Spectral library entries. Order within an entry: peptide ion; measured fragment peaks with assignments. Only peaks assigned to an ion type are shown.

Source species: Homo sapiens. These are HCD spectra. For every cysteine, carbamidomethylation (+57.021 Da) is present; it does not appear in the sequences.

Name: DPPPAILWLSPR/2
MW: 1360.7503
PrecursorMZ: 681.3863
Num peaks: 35
141.103 11 internal-PA-28
167.118 5 internal-PP-28
169.098 32 internal-PA
175.120 10 y1
185.093 72 a2
195.113 12 internal-PP
213.088 38 b2
255.146 13 y2-17
266.151 20 internal-PPA
272.173 17 y2
282.182 27 internal-PAI
292.130 37 b3-18
300.171 5 internal-LW
310.141 36 b3
342.177 5 y3-17
359.205 26 y3
363.204 4 internal-PPPA
379.235 23 internal-PPAI
395.266 10 internal-PAIL
472.289 30 y4
492.320 10 internal-PPAIL
526.818 16 y9^2
575.345 100 y10^2
581.346 7 internal-PAILW
591.315 5 b6
623.872 4 y11^2
658.369 64 y5
678.400 4 internal-PPAILW
694.431 4 internal-PAILWL
771.454 62 y6
884.538 29 y7
955.575 27 y8
1052.628 98 y9
1132.663 3 y10-17
1149.681 64 y10
Match probability: 0.99

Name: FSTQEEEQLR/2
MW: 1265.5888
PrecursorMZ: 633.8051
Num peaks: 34
120.082 68 immonium F
158.093 8 y1-17
171.078 7 internal-ST-18
175.120 41 y1
189.088 3 internal-ST
207.114 25 a2
212.104 19 internal-TQ-18
217.099 18 b2-18
230.115 23 internal-TQ
235.109 14 b2
240.099 10 internal-QE-18
241.083 19 internal-EE-18
258.110 8 internal-QE
259.093 4 internal-EE
271.179 5 y2-17
288.205 27 y2
318.146 10 b3-18
369.142 8 internal-QEE-18
387.157 5 internal-QEE
398.256 4 y3-18
399.238 9 y3-17
416.265 39 y3
457.228 6 y7-18^2
527.297 10 y4-18
545.308 62 y4
656.341 16 y5-18
674.351 93 y5
785.384 28 y6-18
803.394 100 y6
913.444 13 y7-18
914.431 37 y7-17
931.454 22 y7
1032.502 28 y8
1119.541 12 y9
Match probability: 0.99

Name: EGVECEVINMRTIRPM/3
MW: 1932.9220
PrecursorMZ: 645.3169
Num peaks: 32
102.056 17 a1
104.054 9 immonium M
129.103 13 internal-GV-28
133.044 8 immonium C(cam)
157.097 3 internal-GV
169.061 10 b2-18
187.072 27 b2
201.124 7 internal-VE-28
228.135 5 internal-IN
229.120 11 internal-VE
247.112 7 y2
258.145 6 a3
268.130 12 b3-18
272.070 9 internal-EC-18
286.141 8 b3
290.081 11 internal-EC
389.149 5 internal-VEC
397.173 10 b4-18
452.746 6 y7^2
501.255 4 y8-17^2
509.769 25 y8^2
566.312 40 y9^2
615.846 47 y10^2
671.365 8 y11-18^2
680.367 64 y11^2
751.383 3 y12-18^2
751.876 5 y12-17^2
760.383 100 y12^2
815.899 39 y13-18^2
824.905 84 y13^2
874.440 8 y14^2
902.951 6 y15^2
Match probability: 0.99